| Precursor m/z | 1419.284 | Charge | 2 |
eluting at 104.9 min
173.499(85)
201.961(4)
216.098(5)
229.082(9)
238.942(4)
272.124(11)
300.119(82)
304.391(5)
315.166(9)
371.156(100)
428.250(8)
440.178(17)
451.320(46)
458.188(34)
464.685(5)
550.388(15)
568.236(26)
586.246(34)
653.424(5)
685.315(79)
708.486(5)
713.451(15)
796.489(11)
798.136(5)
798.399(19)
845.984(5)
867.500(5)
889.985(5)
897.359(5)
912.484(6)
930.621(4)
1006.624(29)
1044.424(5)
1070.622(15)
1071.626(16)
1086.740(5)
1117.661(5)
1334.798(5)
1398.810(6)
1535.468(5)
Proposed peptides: {"[Acetyl]-ADAASQVLLGSGLTILSQPLM[Oxidation]YVK[TMTpro]": 0.99}
Modified residues: acetylation on the N-terminus, oxidation on M21 and a TMTpro tag on K24
Calculated mass: 2836.5581 Da
Matched intensity: 79%
Order not fixed by the main ion series: A1-D2, L9-I15, L16-Q18, P19-M21
Fragment assignments:
b4: 371.16
b3: 300.12
b7: 685.32
y1: 451.32
b6: 586.25
b5: 458.19
y6-CH4SO: 1006.62
b6-H2O: 568.24
b8: 798.40
b5-H2O: 440.18
y6 iso1: 1071.63
y2: 550.39
y6: 1070.62
y3: 713.45
a3: 272.12
y4-CH4SO: 796.49
int(SQV): 315.17
b2: 229.08
int(SQVL): 428.25
y9: 1398.81
int(SQ): 216.10
y18-H2O^2: 1117.66
y9-CH4SO: 1334.80

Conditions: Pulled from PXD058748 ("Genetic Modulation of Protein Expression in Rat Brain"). Sample source (organism): Rattus norvegicus. Experimental condition: material: whole brain. Digestion enzyme: trypsin. The spectra come from Orbitrap Fusion, and fragmentation was by HCD.